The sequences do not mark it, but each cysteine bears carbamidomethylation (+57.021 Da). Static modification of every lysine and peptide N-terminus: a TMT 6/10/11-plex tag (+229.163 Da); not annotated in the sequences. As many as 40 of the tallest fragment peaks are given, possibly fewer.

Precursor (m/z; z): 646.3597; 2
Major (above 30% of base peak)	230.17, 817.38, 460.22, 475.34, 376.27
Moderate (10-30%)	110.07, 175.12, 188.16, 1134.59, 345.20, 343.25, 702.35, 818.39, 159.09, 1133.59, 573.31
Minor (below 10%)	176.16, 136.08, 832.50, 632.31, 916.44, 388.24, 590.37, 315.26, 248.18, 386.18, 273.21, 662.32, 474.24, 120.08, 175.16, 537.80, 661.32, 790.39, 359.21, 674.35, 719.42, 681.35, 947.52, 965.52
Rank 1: DDLEN[Deamidated]VK 99%
PTMs: deamidation on N5 | Precursor mass error: -1.9 ppm | Share of listed intensity explained: 58% | Cleavages seen: 6 of 6 | Organism: Homo sapiens | Residues the ladder does not order: none
Fragment matches:
mz,ion
376.27,y1
475.34,y2
590.37,y3
719.42,y4
832.50,y5
947.52,y6
345.20,b1
460.22,b2
573.31,b3
702.35,b4
817.38,b5
916.44,b6
674.35,a4
230.17,cleaved tag

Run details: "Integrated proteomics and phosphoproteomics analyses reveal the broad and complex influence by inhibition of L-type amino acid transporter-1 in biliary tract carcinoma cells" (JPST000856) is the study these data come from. Biological source: Homo sapiens. Recorded for this sample: strain: KKU-100; material: biliary tract cancer cells; extract: whole proteome. Cleavage enzyme: trypsin. Note that the instrument was Q Exactive.